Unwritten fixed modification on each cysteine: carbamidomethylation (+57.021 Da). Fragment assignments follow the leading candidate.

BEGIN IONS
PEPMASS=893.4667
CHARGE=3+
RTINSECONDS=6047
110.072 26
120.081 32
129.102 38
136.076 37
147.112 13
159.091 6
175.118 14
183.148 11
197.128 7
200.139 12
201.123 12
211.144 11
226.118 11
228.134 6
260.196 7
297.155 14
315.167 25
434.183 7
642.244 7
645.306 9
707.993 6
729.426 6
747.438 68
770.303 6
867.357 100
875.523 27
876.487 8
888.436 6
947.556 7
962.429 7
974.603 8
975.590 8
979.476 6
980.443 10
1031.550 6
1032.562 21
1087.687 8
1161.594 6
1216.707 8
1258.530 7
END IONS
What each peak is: 147.112 = y1, 260.196 = y2, 747.438 = y7, 875.523 = y8, 974.603 = y9, 1087.687 = y10, 201.123 = b2, 315.167 = b3, 129.102 = y1-H2O, 729.426 = y7-H2O, 297.155 = b3-H2O, 120.081 = imm(F)
Putative IDs:
* ISNLSESTTDADLDELVKPFGSVLK: good
Theoretical neutral mass: 2677.3698 Da
Intensity explained: 40%
Bond coverage: 8 of 24
From protein: Eukaryotic translation initiation factor 3 subunit G (408386, A0A7M7R2L8)
Species: Apis mellifera
Observed mass: 2677.378 Da
Order not fixed by the main ion series: I1-S2, L4-E15, P19-V23

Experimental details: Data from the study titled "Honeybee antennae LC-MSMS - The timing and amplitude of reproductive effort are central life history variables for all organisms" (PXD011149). Derived from Apis mellifera. Proteins were subjected to digestion with trypsin. Note that the instrument was Q Exactive.